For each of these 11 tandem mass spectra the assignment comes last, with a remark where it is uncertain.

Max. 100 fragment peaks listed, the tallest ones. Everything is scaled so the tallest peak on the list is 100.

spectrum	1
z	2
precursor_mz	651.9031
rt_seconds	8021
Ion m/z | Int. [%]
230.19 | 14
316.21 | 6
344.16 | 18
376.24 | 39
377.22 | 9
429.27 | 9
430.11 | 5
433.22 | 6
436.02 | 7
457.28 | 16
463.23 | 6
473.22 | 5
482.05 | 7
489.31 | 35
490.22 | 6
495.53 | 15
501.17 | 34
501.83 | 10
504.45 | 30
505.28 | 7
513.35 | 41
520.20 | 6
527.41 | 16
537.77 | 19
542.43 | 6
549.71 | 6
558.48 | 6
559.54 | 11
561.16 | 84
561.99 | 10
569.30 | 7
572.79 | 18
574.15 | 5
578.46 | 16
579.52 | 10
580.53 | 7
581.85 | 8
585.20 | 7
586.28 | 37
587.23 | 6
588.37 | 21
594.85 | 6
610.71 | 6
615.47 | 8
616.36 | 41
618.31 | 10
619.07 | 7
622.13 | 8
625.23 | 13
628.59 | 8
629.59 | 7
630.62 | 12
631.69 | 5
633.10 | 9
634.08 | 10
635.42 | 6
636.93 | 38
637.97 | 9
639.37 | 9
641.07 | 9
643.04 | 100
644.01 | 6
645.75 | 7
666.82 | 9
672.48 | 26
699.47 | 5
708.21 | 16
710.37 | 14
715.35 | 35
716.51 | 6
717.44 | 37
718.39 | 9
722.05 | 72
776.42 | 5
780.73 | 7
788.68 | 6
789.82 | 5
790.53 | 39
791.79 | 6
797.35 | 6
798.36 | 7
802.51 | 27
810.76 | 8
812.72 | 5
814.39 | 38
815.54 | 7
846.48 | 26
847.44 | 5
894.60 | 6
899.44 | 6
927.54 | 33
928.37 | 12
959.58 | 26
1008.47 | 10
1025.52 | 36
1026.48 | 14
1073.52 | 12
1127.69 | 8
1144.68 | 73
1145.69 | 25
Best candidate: (+229.16)-NLEEVIK(+229.16)
Estimated probability: 99%
Modified residues: a TMT 6/10/11-plex tag on the N-terminus and a TMT 6/10/11-plex tag on K7
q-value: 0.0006
Source protein: Retinaldehyde dehydrogenase 3 (Aldh1a3, Q8K4D8)
Measured neutral mass: 1301.792 Da
Order not shown by the fragments: none
Peaks accounted for:
a1 316.21
b1 344.16
y1 376.24
y1 isotope 377.22
a2 429.27
b2 457.28
y2 489.31
y2 isotope 490.22
b3-NH3 569.30
b3 586.28
b3 isotope 587.23
y3 588.37
parent-H2O++ 643.04
y4-H2O 699.47
b4 715.35
b4 isotope 716.51
y4 717.44
y4 isotope 718.39
b5-NH3 797.35
b5 814.39
b5 isotope 815.54
y5 846.48
y5 isotope 847.44
b6 927.54
b6 isotope 928.37
y6 959.58

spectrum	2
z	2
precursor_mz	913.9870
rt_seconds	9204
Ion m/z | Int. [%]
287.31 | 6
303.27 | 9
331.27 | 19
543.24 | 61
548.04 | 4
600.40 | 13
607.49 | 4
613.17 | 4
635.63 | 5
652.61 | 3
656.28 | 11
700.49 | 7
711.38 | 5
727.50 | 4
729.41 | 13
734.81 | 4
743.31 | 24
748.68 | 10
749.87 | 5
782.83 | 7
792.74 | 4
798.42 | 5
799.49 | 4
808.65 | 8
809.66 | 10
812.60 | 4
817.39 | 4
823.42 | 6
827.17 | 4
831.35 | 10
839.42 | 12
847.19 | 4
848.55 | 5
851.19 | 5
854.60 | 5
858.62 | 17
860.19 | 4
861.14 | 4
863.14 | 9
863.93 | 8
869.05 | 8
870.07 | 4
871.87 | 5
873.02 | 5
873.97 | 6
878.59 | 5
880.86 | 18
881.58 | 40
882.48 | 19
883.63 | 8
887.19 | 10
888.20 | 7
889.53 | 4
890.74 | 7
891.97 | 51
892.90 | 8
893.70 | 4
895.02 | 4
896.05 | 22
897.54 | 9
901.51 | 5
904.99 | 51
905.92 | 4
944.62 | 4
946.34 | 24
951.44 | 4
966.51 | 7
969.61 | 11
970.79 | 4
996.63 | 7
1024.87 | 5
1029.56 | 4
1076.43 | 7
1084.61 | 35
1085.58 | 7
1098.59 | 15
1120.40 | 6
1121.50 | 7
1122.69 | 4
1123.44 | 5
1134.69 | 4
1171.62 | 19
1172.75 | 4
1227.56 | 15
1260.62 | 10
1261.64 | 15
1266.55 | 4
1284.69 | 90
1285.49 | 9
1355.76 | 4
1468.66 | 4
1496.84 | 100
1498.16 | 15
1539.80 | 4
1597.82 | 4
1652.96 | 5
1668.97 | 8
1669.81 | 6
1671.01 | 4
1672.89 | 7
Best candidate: (+229.16)-TPDLSPEEEQLALR
Estimated probability: 99%
Modified residues: a TMT 6/10/11-plex tag on the N-terminus
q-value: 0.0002
Source protein: Urocanate hydratase (Uroc1, D3ZIC2)
Measured neutral mass: 1825.959 Da
Order not shown by the fragments: P6-E7
Peaks accounted for:
a1 303.27
b1 331.27
b3 543.24
y5 600.40
b4 656.28
y12++ 700.49
y6-H2O 711.38
y6 729.41
b5 743.31
y7 858.62
parent-H2O++ 904.99
b7-H2O 951.44
b7 969.61
b7 isotope 970.79
y9 1084.61
y9 isotope 1085.58
b8 1098.59
y10 1171.62
y10 isotope 1172.75
b9 1227.56
y11 1284.69
b10 1355.76
b11 1468.66
y13 1496.84
b12 1539.80
b13 1652.96

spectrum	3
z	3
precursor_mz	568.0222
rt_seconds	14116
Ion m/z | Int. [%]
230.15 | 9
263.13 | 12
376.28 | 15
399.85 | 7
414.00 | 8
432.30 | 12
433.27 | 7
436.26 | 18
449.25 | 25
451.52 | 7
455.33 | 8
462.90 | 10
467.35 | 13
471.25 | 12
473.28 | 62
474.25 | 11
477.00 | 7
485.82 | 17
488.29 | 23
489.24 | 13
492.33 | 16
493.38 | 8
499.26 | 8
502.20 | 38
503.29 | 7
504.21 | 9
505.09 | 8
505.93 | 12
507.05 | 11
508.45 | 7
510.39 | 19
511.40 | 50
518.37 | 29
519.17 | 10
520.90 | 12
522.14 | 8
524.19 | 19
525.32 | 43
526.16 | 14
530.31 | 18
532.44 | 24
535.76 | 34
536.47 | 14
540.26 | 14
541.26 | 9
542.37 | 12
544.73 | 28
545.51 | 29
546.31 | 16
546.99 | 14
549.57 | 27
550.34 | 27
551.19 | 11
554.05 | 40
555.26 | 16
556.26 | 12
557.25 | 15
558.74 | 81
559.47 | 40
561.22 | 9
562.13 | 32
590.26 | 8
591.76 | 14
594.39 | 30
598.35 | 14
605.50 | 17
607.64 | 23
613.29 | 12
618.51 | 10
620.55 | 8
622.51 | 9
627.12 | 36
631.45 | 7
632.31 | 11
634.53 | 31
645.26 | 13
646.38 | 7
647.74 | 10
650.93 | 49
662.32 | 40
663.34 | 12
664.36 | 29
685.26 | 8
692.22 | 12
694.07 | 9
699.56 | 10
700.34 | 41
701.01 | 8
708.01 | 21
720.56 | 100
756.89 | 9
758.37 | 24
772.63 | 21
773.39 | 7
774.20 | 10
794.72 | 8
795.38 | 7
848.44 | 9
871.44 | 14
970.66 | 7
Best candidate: (+229.16)-LRELLSVGLGFLR
Estimated probability: 70%
Lower-ranked matches: (+229.16)-QFGPLVRWLK(+229.16) (10%); something else (20%)
Measured neutral mass: 1701.045 Da
Peaks accounted for (first sequence):
b6++ or a2 471.25
y4 492.33
b2 499.26
b7++ 520.90
b8++ 549.57
parent-H2O+++ 562.13
y5 605.50
b10++ 634.53
y6 662.32
y6 isotope 663.34
b11++ 708.01
y8 848.44

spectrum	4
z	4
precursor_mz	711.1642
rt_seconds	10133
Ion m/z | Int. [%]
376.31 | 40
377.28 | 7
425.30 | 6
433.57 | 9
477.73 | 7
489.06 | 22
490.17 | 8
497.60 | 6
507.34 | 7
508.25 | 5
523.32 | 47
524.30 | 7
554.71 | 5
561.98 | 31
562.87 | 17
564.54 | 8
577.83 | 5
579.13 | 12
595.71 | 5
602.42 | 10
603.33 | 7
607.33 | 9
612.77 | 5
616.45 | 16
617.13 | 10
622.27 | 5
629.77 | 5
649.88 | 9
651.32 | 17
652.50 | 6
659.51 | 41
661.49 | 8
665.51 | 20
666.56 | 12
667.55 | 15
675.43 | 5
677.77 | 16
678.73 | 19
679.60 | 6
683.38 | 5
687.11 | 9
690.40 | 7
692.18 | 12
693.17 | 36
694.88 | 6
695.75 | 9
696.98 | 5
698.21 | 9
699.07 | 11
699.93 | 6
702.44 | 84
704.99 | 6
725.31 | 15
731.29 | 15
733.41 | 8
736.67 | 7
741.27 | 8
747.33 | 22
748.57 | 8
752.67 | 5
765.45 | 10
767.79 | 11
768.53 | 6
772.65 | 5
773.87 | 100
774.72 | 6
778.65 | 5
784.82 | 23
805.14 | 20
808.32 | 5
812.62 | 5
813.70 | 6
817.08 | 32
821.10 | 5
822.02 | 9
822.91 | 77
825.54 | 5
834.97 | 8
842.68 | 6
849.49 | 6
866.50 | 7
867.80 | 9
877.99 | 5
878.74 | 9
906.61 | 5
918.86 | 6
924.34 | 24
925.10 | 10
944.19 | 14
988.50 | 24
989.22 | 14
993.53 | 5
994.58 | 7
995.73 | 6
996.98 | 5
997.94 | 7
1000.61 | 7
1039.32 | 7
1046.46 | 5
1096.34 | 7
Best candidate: (+229.16)-LHDK(+229.16)GVLLGIDDLQTNQFK(+229.16)
Estimated probability: 98%
Modified residues: a TMT 6/10/11-plex tag on the N-terminus, a TMT 6/10/11-plex tag on K4 and a TMT 6/10/11-plex tag on K19
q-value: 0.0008
Source protein: IQ motif containing GTPase activating protein 2 (Iqgap2, A0A8I6AM38)
Measured neutral mass: 2840.628 Da
Order not shown by the fragments: L1-L13
Peaks accounted for:
y1 376.31
y1 isotope 377.28
y2 523.32
y2 isotope 524.30
y3 651.32
y3 isotope 652.50
b14+++ 659.51
b15+++ 693.17
b16+++ 731.29
y4-H2O 747.33
y4 765.45
b17+++ 773.87
b18+++ 822.91
y5 866.50
y13++ or b12++ 867.80
b14++ 988.50
y6 994.58

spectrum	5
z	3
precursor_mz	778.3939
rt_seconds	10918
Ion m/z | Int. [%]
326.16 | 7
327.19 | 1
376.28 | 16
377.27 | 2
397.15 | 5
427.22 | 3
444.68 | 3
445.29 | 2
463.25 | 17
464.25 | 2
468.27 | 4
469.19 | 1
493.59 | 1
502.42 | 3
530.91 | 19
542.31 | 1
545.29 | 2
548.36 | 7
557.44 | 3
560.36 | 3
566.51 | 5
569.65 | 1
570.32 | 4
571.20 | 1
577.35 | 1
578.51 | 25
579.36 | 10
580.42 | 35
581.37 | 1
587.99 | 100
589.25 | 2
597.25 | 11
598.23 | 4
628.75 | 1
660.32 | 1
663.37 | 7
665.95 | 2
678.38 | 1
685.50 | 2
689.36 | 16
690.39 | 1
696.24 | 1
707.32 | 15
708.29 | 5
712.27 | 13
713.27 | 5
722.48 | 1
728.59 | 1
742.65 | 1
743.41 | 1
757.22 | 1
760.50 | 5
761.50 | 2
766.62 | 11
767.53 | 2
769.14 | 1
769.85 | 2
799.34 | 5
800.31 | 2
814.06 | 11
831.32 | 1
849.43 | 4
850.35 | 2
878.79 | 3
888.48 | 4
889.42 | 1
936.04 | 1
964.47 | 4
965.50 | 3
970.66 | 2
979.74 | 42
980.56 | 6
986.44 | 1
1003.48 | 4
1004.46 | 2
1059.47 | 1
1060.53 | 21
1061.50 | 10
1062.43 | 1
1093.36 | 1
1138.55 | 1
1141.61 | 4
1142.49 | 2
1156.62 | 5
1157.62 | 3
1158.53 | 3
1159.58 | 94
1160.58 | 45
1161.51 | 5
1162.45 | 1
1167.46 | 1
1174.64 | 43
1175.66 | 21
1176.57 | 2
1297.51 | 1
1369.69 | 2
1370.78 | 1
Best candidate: (+229.16)-SLDDDLDGVPLDAAEDSK(+229.16)
Estimated probability: 99%
Modified residues: a TMT 6/10/11-plex tag on the N-terminus and a TMT 6/10/11-plex tag on K18
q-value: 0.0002
Measured neutral mass: 2332.160 Da
Order not shown by the fragments: S1-L6, P10-L11
Peaks accounted for:
y1 376.28
y1 isotope 377.27
y2-H2O 445.29
y2 463.25
y2 isotope 464.25
b8++ 530.91
y3-H2O 560.36
y3 578.51
y3 isotope 579.36
b9++ 580.42
y9++ 587.99
y4-H2O 689.36
y4-H2O isotope 690.39
y4 707.32
y4 isotope 708.29
y5-H2O 760.50
y5-H2O isotope 761.50
b14++ 814.06
y6 849.43
y6 isotope 850.35
b6 888.48
b6 isotope 889.42
y7 964.47
y7 isotope 965.50
b17-H2O++ 970.66
b17++ 979.74
b7 1003.48
b7 isotope 1004.46
b8 1060.53
b8 isotope 1061.50
b9-H2O 1141.61
b9-H2O isotope 1142.49
y9-H2O 1156.62
b9 1159.58
b9 isotope 1160.58
y9 1174.64
y9 isotope 1175.66

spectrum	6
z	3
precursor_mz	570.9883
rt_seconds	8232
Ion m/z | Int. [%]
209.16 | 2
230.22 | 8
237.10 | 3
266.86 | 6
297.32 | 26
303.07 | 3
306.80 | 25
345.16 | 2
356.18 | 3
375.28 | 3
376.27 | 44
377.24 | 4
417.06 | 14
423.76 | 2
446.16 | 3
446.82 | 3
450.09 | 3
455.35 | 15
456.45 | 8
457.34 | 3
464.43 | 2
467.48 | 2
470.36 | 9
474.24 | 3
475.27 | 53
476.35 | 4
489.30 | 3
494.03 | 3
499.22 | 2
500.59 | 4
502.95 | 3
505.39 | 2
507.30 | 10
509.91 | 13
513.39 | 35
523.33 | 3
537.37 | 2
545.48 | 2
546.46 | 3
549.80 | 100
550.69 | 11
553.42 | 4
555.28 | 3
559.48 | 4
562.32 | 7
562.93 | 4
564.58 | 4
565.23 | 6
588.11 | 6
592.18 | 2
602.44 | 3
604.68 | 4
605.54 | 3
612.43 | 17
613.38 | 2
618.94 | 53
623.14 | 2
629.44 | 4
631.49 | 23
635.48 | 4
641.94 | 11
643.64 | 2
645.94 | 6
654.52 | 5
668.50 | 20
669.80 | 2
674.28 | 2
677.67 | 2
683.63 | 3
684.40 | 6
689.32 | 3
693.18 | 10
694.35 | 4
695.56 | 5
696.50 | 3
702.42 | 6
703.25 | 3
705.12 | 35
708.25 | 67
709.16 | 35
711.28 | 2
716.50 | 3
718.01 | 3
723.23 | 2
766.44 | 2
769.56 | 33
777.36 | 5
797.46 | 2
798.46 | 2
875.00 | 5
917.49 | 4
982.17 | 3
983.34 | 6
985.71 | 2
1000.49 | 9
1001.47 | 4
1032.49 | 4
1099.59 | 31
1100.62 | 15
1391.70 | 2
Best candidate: (+42.01)-MEFSRPPLVHVK(+229.16)
Estimated probability: 99%
Modified residues: acetylation on the N-terminus and a TMT 6/10/11-plex tag on K12
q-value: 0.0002
Source protein: Sulfotransferase 1A1 (Sult1a1, P17988)
Measured neutral mass: 1709.943 Da
Order not shown by the fragments: S4-R5, P6-L8
Peaks accounted for:
b2 303.07
y3++ 306.80
y1 376.27
y1 isotope 377.24
b3 450.09
y10+++ 470.36
y2 475.27
y2 isotope 476.35
y7++ 509.91
y11+++ 513.39
y3 612.43
y3 isotope 613.38
b10++ 618.94
y9++ 631.49
b11++ 668.50
b5 693.18
b5 isotope 694.35
y10++ 705.12
y11++ 769.56
b8 1000.49
b8 isotope 1001.47
b9 1099.59
b9 isotope 1100.62

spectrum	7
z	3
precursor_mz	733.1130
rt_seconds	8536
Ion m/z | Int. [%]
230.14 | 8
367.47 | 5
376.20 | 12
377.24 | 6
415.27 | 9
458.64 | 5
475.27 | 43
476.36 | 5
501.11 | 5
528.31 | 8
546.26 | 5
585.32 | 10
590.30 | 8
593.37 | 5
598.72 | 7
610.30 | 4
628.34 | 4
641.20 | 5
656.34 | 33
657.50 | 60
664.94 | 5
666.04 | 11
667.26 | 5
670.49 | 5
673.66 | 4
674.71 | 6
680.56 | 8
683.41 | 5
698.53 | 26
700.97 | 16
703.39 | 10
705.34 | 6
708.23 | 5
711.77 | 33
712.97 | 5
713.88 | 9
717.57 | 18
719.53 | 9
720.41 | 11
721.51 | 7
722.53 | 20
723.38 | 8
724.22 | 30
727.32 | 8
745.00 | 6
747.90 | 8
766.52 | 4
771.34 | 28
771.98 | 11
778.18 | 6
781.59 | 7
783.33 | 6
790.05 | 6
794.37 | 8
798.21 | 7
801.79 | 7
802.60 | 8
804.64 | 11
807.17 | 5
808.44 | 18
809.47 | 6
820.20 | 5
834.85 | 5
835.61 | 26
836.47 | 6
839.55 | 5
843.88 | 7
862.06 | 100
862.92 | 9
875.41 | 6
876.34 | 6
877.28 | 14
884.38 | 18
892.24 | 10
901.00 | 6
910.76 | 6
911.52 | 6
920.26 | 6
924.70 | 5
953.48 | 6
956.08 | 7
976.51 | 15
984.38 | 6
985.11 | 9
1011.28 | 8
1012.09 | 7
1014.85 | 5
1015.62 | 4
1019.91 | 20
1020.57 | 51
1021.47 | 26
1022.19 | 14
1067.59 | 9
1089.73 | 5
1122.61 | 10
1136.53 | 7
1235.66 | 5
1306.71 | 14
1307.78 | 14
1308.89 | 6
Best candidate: (+229.16)-GQIGAPMPGK(+229.16)VIDVK(+229.16)
Estimated probability: 99%
Modified residues: a TMT 6/10/11-plex tag on the N-terminus, a TMT 6/10/11-plex tag on K10 and a TMT 6/10/11-plex tag on K15
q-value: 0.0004
Source protein: Pyruvate carboxylase, mitochondrial (Pc, P52873)
Measured neutral mass: 2196.317 Da
Order not shown by the fragments: P6-M7, P8-K10
Peaks accounted for:
y1 376.20
b2 415.27
y2 475.27
y2 isotope 476.36
b3 528.31
b4 585.32
y3 590.30
b5 656.34
y8++ 657.50
b10++ 698.53
y4 703.39
y9-H2O++ 713.88
b11++ 747.90
y10++ 771.34
y5 802.60
b12++ 804.64
y11++ 807.17
y12++ 835.61
b13++ 862.06
b7 884.38
y13++ 892.24
b14++ 911.52
y14++ 956.08
b9-H2O 1020.57
b9-H2O isotope 1021.47

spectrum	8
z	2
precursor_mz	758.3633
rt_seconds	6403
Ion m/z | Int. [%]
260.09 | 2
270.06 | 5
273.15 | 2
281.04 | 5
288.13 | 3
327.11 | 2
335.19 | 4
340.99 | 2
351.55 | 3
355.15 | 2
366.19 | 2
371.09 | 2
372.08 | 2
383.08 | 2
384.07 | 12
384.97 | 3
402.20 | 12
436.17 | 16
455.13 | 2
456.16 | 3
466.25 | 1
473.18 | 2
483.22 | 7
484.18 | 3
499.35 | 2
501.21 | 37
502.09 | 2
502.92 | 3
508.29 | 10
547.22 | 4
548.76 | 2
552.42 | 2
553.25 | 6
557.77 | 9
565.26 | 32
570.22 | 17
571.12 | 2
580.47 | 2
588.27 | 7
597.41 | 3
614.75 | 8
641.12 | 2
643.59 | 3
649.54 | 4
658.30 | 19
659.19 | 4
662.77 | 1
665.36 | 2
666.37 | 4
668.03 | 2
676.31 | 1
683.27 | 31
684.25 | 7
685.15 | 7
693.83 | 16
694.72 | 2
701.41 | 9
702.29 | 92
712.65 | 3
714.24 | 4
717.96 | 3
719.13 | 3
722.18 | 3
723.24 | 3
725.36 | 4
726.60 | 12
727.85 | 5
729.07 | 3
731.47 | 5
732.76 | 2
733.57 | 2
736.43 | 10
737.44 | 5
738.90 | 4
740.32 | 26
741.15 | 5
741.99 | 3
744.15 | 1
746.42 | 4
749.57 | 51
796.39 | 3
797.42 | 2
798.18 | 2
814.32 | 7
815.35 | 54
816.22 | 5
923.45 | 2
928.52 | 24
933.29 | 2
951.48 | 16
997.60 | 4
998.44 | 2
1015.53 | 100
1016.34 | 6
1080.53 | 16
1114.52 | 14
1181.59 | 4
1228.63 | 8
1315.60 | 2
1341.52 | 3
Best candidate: (+42.01)-SASNVSLLHETC(+57.02)R
Estimated probability: 99%
Modified residues: acetylation on the N-terminus and carbamidomethylation on C12
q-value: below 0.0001
Source protein: Mitochondrial 2-oxodicarboxylate carrier (Slc25a21, Q99JD3)
Measured neutral mass: 1514.712 Da
Order not shown by the fragments: none
Peaks accounted for:
a3 260.09
b3-H2O 270.06
b3 288.13
y2 335.19
b4-H2O 384.07
b4-H2O isotope 384.97
b4 402.20
y3 436.17
a5 473.18
b5-H2O 483.22
b5 501.21
b5 isotope 502.09
y8++ 508.29
y4-H2O 547.22
y9++ 557.77
y4 565.26
b6-H2O 570.22
b6-H2O isotope 571.12
b6 588.27
y10++ 614.75
y11++ 658.30
b7-H2O 683.27
y12++ 693.83
b7 701.41
y5 702.29
parent-H2O++ 749.57
b8-H2O 796.39
y6 815.35
y6 isotope 816.22
y7 928.52
b9 951.48
y8 1015.53
y8 isotope 1016.34
b10 1080.53
y9 1114.52
b11 1181.59
y10 1228.63
b12 1341.52

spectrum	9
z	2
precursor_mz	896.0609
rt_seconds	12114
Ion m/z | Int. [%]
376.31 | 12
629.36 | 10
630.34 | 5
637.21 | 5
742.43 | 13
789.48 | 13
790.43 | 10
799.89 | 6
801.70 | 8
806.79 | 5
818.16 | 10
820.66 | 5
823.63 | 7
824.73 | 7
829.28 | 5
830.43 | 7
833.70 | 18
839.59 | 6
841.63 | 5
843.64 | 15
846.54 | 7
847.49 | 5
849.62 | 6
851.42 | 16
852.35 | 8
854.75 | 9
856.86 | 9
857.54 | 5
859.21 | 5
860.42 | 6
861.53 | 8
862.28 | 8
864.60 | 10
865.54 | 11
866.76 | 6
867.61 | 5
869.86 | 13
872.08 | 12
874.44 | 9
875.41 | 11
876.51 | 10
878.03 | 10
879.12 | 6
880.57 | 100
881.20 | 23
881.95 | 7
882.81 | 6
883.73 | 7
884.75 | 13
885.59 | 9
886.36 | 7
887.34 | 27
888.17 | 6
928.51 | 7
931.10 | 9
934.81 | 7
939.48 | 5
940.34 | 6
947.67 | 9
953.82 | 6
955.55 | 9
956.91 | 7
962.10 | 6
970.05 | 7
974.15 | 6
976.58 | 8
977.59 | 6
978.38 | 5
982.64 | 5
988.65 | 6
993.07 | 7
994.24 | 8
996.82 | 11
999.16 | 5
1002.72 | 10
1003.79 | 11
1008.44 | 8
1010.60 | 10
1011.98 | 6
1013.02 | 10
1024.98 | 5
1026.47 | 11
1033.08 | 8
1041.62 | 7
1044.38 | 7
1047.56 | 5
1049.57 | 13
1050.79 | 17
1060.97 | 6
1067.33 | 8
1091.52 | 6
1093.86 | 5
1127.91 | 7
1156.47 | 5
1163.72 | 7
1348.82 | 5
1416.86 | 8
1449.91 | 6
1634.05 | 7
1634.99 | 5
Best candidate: (+229.16)-LTGQIFLGGSIVK(+229.16)
Estimated probability: 60%
Lower-ranked matches: (+229.16)-MPK(+229.16)FSIPGVK(+229.16) (15%); something else (25%)
Measured neutral mass: 1790.107 Da
Peaks accounted for (first sequence):
y1 376.31
b4 629.36
b4 isotope 630.34
b5 742.43
y6 789.48
a6 861.53
parent-H2O++ 887.34
b7 1002.72
b8-H2O 1041.62
y8 1049.57

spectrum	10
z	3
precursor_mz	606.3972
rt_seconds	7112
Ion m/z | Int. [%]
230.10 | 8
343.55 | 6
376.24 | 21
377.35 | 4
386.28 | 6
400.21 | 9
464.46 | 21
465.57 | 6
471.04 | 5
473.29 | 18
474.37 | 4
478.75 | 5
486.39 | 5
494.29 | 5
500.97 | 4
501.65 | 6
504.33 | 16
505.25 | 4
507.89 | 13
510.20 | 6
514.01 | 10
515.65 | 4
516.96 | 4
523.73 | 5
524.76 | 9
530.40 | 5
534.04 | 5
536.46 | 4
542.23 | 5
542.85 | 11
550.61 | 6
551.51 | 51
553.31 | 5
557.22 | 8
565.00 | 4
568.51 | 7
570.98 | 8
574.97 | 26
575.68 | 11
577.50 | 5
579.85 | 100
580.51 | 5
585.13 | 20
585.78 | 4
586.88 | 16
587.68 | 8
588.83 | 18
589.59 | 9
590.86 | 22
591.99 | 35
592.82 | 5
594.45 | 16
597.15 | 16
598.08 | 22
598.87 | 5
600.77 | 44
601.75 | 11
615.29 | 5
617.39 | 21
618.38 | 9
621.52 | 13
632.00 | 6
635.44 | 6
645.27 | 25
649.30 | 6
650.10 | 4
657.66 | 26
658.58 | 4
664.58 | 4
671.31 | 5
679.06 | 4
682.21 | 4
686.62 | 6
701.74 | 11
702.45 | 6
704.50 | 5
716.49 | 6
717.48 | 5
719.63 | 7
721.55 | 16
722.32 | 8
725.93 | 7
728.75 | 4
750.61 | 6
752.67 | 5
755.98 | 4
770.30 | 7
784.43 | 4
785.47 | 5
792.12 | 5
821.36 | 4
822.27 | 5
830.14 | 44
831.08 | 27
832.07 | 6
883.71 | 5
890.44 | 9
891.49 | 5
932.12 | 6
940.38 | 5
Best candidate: (+229.16)-K(+229.16)VLQSSVLQK(+229.16)
Estimated probability: 99%
Modified residues: a TMT 6/10/11-plex tag on the N-terminus, a TMT 6/10/11-plex tag on K1 and a TMT 6/10/11-plex tag on K10
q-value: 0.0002
Source protein: Myosin light chain kinase, smooth muscle (Mylk, D3ZFU9)
Measured neutral mass: 1816.170 Da
Order not shown by the fragments: K1-V2
Peaks accounted for:
y1 376.24
y1 isotope 377.35
b3++ 400.21
b4++ 464.46
y2 504.33
y2 isotope 505.25
b5++ 507.89
b6++ 551.51
b7-H2O++ 591.99
y3 617.39
y3 isotope 618.38
b8++ 657.66
b2 686.62
y4 716.49
b9++ 721.55
y6 890.44
y6 isotope 891.49

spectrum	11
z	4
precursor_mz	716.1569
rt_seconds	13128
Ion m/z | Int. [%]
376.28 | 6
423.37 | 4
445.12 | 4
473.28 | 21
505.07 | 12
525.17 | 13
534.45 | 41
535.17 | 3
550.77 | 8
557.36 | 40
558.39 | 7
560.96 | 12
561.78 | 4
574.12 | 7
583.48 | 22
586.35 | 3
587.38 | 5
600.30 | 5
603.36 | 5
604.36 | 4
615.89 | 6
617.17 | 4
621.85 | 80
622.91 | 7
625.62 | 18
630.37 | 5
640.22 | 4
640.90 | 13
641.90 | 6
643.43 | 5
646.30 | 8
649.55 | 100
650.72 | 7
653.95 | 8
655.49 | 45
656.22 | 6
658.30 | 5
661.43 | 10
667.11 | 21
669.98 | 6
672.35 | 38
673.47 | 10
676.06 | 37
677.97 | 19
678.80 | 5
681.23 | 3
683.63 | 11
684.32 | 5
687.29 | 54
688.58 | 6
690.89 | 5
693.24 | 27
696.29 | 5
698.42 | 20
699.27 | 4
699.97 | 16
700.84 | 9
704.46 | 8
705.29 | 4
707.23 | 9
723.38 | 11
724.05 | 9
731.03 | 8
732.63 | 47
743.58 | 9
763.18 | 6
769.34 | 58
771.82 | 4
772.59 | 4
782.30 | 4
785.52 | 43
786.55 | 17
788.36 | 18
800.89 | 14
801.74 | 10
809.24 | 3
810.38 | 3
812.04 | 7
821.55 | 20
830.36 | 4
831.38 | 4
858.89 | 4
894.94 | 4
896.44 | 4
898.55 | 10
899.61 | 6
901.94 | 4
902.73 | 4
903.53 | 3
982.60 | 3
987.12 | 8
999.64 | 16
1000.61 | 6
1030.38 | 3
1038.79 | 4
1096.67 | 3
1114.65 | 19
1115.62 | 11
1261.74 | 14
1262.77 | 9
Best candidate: (+229.16)-EK(+229.16)EYLQTLHFDTLLDGVILR
Estimated probability: 99%
Modified residues: a TMT 6/10/11-plex tag on the N-terminus and a TMT 6/10/11-plex tag on K2
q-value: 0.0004
Source protein: 3'-phosphoadenosine 5'-phosphosulfate synthase 2 (Papss2, F7FL77)
Measured neutral mass: 2860.598 Da
Order not shown by the fragments: E1-Q6, V17-R20
Peaks accounted for:
b4++ or y13+++ 505.07
y5 557.36
y5 isotope 558.39
b10+++ 583.48
b11+++ 621.85
b6++ 625.62
y6 672.35
y6 isotope 673.47
b7++ 676.06
a2 688.58
b13+++ 693.24
b2-H2O 698.42
b2-H2O isotope 699.27
y12++ 699.97
b14+++ 731.03
b8++ 732.63
b15+++ 769.34
y7 785.52
y7 isotope 786.55
b16+++ 788.36
b9++ 800.89
y8 898.55
y8 isotope 899.61
y9 999.64
y9 isotope 1000.61
y10-H2O 1096.67
y10 1114.65
y10 isotope 1115.62
y11 1261.74
y11 isotope 1262.77

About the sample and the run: Origin (species): Rattus norvegicus. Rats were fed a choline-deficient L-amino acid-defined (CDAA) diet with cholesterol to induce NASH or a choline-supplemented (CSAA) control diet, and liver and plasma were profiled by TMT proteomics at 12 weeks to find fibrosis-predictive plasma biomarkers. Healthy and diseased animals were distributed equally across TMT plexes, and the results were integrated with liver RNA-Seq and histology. The sample: strain: Han Wistar (RjHan:WI); time: 12 weeks on diet; diet: CDAA and CSAA animals mixed in one TMT plex. Proteins were proteolysed with trypsin. Measured on Orbitrap Fusion Lumos (CID). Fragment masses are of low resolution, good to about 0.5 m/z.